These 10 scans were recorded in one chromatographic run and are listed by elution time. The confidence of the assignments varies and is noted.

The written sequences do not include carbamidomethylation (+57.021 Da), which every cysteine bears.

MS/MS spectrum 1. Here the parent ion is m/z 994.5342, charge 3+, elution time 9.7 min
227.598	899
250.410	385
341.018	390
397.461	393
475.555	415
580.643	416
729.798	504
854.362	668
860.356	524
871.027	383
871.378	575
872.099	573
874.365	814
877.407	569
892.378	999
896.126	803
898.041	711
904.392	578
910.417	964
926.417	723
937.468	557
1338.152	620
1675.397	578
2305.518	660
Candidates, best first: unassigned

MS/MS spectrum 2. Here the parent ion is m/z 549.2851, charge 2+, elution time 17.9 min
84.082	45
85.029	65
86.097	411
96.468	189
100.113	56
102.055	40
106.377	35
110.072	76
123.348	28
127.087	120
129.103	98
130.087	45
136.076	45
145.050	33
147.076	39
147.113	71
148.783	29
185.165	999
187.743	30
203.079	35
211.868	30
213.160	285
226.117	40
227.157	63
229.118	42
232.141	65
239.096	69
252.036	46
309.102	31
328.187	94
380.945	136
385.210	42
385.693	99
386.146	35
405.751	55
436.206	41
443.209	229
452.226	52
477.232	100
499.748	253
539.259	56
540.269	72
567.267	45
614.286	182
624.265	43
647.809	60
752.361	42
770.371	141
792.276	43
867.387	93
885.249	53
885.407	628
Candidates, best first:
- VIDGVHSQDK - 0.95
Mass error: +4.0 ppm | Explained intensity: 70% | Protein match: Uncharacterized protein (WBGene00305231, A0A8R1Z9N2) | Order taken from the database: S7-D9
Fragment assignments:
imm. K-NH3: 84.082
imm. L/I: 86.097
imm. H: 110.072
y1-H2O: 129.103
y1-NH3: 130.087
y1: 147.113
a2: 185.165
b2: 213.160
int ID: 229.118
b3: 328.187
b4: 385.210
y7++: 385.693
y8++: 443.209
int VHSQ: 452.226
y4: 477.232
y9++: 499.748
y5: 614.286
y7-H2O: 752.361
y7: 770.371
y8-H2O: 867.387
y8: 885.407

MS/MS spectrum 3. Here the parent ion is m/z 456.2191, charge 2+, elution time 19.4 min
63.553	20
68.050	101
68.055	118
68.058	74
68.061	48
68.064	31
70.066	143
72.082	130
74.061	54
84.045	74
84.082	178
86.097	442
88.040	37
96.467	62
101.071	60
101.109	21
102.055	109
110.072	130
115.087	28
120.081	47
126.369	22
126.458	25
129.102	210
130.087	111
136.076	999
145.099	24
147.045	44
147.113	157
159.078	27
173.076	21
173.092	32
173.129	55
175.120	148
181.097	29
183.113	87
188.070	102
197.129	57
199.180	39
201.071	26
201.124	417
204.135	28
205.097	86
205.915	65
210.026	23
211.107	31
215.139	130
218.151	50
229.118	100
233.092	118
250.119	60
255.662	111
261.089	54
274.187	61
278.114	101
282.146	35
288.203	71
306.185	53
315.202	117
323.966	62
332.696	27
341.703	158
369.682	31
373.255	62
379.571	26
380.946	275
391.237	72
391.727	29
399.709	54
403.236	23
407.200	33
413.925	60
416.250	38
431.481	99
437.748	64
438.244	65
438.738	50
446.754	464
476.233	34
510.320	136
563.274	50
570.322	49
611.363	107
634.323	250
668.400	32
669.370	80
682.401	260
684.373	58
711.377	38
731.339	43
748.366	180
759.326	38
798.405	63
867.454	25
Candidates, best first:
- YNAM(ox)TPAK - 0.99
Mass error: +2.0 ppm | Explained intensity: 37% | Protein match: Dehydrogenase (WBGene00091416, A0A8R1Y821) | Order taken from the database: none
Fragment assignments:
imm. P: 70.066
imm. T: 74.061
imm. K-NH3: 84.082
imm. K: 101.109
y1-H2O: 129.102
y1-NH3: 130.087
imm. Y: 136.076
y1: 147.113
y2-NH3: 201.124
y2: 218.151
a2: 250.119
b2-NH3: 261.089
b2: 278.114
y5++: 282.146
y3: 315.202
y4: 416.250
y6-CH4SO: 570.322
y6: 634.323
y7-CH4SO: 684.373
y7-NH3: 731.339
y7: 748.366

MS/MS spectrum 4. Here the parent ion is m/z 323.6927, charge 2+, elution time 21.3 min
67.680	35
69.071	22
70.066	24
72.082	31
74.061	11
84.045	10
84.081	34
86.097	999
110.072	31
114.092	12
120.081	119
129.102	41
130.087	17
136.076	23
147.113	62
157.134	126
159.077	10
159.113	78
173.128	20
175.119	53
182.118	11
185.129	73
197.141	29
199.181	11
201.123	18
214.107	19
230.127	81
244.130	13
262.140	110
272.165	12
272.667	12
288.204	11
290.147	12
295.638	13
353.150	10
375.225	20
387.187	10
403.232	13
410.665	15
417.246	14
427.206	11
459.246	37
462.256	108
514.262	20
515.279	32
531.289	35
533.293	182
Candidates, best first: unknown

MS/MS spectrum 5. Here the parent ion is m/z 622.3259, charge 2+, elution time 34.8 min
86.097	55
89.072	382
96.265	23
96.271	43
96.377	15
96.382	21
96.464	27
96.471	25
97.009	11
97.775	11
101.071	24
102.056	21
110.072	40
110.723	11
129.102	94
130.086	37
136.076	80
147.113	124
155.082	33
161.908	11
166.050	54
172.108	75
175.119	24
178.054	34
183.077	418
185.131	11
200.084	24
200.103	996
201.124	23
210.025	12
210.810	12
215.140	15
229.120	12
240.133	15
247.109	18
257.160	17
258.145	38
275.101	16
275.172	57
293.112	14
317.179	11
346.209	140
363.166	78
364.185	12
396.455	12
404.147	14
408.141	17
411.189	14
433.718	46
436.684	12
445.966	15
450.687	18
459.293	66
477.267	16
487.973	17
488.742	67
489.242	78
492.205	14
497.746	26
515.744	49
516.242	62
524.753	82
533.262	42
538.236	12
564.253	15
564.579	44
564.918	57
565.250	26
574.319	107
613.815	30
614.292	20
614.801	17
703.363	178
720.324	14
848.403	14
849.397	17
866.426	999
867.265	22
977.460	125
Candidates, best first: no reliable match

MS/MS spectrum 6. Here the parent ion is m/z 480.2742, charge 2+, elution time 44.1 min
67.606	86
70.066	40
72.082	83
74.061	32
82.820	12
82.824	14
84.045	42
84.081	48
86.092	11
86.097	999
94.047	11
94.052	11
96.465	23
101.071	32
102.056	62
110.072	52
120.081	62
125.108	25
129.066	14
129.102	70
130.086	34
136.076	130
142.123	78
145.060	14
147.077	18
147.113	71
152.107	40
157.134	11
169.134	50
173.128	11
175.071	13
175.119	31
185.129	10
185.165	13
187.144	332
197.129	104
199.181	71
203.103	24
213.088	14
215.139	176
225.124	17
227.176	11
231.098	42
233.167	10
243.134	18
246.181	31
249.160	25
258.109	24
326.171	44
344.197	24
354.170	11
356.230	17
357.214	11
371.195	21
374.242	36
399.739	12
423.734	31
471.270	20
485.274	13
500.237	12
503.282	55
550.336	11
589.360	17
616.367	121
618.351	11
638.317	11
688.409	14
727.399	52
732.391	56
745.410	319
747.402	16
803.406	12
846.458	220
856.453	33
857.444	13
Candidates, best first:
- LTELEQVK - 0.99
Mass error: +0.3 ppm | Explained intensity: 74% | Protein match: Uncharacterized protein (WBGene00098950, A0A2A6C017) | Order taken from the database: none
Fragment assignments:
imm. V: 72.082
imm. T: 74.061
imm. E-H2O: 84.045
imm. K-NH3: 84.081
imm. L/I: 86.097
imm. Q: 101.071
imm. E: 102.056
y1-H2O: 129.102
y1-NH3: 130.086
y1: 147.113
a2: 187.144
b2-H2O: 197.129
int TE-CO: 203.103
int TE-H2O: 213.088
b2: 215.139
int EL-H2O: 225.124
int TE: 231.098
int EL: 243.134
y2: 246.181
int EQ: 258.109
b3-H2O: 326.171
y3-H2O: 356.230
y3-NH3: 357.214
int LEQ: 371.195
y3: 374.242
y7++: 423.734
precursor-H2O++: 471.270
y4-H2O: 485.274
int ELEQ: 500.237
y4: 503.282
y5: 616.367
y6-H2O: 727.399
y6: 745.410
y7: 846.458

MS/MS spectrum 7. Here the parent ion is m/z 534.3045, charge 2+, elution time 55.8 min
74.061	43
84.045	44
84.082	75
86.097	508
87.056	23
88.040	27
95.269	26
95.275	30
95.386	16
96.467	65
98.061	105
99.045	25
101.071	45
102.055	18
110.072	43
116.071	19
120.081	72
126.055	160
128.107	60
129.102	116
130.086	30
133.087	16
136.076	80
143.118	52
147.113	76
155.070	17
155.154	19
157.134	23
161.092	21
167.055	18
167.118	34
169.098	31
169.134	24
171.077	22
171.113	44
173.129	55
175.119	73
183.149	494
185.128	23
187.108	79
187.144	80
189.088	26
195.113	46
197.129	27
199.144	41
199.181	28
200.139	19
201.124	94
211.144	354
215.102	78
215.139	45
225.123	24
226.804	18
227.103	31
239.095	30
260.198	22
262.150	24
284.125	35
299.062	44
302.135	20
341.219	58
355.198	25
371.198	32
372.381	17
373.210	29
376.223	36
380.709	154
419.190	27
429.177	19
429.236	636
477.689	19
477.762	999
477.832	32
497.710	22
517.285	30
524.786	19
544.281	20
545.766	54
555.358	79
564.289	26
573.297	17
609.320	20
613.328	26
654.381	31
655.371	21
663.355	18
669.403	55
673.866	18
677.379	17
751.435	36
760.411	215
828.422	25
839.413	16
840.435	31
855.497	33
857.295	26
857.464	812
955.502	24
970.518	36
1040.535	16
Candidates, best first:
- IPPPVNQFR - 0.90
Mass error: +1.9 ppm | Explained intensity: 60% | Protein match: 60S ribosomal protein L7a (WBGene00273419, A0A454XY42) | Order taken from the database: N6-F8
Fragment assignments:
imm. Q-NH3: 84.045
imm. L/I: 86.097
imm. N: 87.056
imm. Q: 101.071
imm. F: 120.081
int PP-CO: 167.118
int PV-CO: 169.134
y1: 175.119
a2: 183.149
int PP: 195.113
int PV: 197.129
b2: 211.144
y6++: 380.709
y7++: 429.236
y8++: 477.762
y4: 564.289
y5: 663.355
y6: 760.411
y7-NH3: 840.435
y7: 857.464

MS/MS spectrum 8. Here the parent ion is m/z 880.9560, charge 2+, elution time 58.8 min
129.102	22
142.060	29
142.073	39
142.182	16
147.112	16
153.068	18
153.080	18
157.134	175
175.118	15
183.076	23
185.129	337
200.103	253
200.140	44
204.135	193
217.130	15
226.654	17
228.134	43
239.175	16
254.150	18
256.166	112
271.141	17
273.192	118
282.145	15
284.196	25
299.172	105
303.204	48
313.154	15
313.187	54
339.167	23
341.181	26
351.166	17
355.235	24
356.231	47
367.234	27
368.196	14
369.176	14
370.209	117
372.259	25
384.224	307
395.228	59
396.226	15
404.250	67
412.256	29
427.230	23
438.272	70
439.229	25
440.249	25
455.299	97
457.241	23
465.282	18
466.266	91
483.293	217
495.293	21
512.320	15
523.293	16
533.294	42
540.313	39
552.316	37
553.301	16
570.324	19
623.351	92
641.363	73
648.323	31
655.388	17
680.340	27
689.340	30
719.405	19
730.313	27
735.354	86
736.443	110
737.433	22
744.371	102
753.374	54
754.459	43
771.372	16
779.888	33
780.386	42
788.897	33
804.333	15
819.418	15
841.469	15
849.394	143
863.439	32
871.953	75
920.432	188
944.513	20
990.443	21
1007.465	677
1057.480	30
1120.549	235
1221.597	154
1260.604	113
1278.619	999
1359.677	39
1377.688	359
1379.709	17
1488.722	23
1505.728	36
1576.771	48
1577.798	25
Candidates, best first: no peptide assigned

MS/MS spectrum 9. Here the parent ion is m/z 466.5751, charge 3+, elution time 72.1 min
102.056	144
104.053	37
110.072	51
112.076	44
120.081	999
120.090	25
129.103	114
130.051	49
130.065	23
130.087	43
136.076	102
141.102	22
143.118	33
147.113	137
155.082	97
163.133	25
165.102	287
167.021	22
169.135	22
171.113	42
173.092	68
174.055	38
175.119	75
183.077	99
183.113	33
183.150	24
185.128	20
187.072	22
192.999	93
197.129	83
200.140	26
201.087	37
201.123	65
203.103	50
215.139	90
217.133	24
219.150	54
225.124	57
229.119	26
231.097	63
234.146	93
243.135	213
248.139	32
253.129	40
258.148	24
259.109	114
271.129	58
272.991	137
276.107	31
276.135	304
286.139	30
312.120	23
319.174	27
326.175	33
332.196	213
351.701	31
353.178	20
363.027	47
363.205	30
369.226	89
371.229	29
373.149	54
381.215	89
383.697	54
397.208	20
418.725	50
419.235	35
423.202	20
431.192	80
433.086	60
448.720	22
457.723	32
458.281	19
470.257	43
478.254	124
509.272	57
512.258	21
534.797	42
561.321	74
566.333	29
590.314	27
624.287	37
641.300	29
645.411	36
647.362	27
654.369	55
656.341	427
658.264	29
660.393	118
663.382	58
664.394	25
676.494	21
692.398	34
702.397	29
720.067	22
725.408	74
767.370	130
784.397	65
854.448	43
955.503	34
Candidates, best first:
- EAELTEAALHWK - 0.98
Mass error: +3.4 ppm | Explained intensity: 17% | Protein match: Signal recognition particle subunit SRP72 (WBGene00107364, A0A2A6CCP2) | Order taken from the database: E1-A2, A8-L9, H10-W11
Fragment assignments:
a1: 102.056
imm. H: 110.072
y1-H2O: 129.103
y1-NH3: 130.087
y1: 147.113
a2: 173.092
b2-H2O: 183.077
b2: 201.087
b3-H2O: 312.120
y5-NH3++: 319.174
y6++: 363.205
y7-H2O++: 418.725
y3: 470.257
y8++: 478.254
y9++: 534.797
y10-H2O++: 590.314
y5: 654.369
y6: 725.408
y7: 854.448
y8: 955.503

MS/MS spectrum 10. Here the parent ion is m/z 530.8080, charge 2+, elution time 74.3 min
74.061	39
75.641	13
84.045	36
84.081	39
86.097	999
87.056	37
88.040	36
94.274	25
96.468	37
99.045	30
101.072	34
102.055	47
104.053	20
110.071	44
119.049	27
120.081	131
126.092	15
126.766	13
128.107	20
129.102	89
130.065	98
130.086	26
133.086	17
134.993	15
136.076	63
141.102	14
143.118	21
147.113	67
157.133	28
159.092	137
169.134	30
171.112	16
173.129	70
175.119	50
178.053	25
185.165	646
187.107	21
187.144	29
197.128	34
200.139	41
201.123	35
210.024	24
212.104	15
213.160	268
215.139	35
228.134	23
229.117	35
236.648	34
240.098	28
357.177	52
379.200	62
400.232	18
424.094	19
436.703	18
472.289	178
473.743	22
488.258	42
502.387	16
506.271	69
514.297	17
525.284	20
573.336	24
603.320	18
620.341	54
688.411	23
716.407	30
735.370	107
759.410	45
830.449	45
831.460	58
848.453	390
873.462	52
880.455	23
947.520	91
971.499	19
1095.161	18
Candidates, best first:
- IVLDQITMK - 0.95
Mass error: +1.5 ppm | Explained intensity: 63% | Protein match: K Homology domain containing protein (WBGene00115957, A0A2A6C926) | Order taken from the database: Q5-I6, T7-M8
Fragment assignments:
imm. T: 74.061
imm. Q-NH3: 84.045
imm. K-NH3: 84.081
imm. L/I: 86.097
imm. D: 88.040
imm. Q: 101.072
imm. M: 104.053
y1-H2O: 129.102
y1-NH3: 130.086
y1: 147.113
a2: 185.165
int IT-CO: 187.144
int IT-H2O: 197.128
int LD-CO: 201.123
b2: 213.160
int IT: 215.139
int LD: 229.117
int LDQ: 357.177
y3: 379.200
y5-NH3: 603.320
y5: 620.341
y6: 735.370
y7-H2O: 830.449
y7: 848.453
y8: 947.520

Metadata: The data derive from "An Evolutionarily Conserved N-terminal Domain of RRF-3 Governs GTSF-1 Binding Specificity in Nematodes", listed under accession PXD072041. Species listed for the study: Caenorhabditis briggsae and Pristionchus pacificus. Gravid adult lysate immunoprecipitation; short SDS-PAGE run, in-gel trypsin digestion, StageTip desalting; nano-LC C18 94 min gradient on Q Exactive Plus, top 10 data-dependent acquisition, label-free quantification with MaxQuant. The sample: material: whole animals (gravid adults); genotype: wild type; treatment: IgG control (rabbit IgG); time: adult; extract: immunoprecipitation. The proteins underwent trypsin digestion. Note that the data were acquired on Q Exactive Plus with HCD fragmentation.